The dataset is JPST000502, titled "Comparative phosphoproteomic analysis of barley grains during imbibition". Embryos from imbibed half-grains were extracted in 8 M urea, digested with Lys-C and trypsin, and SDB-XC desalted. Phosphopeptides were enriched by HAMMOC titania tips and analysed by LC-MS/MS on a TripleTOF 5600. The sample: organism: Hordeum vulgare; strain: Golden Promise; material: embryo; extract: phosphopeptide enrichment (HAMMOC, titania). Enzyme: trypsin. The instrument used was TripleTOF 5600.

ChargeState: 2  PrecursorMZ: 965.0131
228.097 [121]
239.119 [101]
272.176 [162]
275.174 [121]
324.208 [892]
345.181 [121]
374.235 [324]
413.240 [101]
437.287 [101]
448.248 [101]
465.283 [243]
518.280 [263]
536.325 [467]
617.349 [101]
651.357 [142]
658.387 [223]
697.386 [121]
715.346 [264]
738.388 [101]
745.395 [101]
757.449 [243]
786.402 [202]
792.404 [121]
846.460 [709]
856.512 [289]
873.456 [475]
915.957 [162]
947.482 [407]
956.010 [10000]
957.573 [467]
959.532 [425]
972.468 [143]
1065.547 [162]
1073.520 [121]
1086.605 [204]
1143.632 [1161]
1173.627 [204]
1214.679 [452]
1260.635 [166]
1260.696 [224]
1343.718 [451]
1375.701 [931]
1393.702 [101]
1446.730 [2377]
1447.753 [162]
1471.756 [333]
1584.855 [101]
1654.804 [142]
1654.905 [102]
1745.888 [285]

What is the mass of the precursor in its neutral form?
Result 1928.012 Da; calc: (m/z − 1.00728) × 2.

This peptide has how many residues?
Its length is 20 residues.

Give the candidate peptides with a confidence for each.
{"TGSVLQQ(deam)AGETVVNAVVGAK": "95%"}

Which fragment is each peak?
  228.097 b3-H2O
  275.174 y3
  345.181 b4
  374.235 y4
  658.387 y7
  757.449 y8
  786.402 b8
  856.512 y9
  956.010 precursor-H2O^2
  957.573 y10
  972.468 b10
  1073.520 b11
  1086.605 y11
  1143.632 y12
  1214.679 y13
  1343.718 y14
  1471.756 y15
  1584.855 y16

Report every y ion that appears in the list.
y3, y4, y7, y8, y9, y10, y11, y12, y13, y14, y15 and y16.

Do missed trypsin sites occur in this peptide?
No missed cleavages.

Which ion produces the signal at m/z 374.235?
The peak at m/z 374.235 is y4: the last 4 residues (VGAK), charge 1+.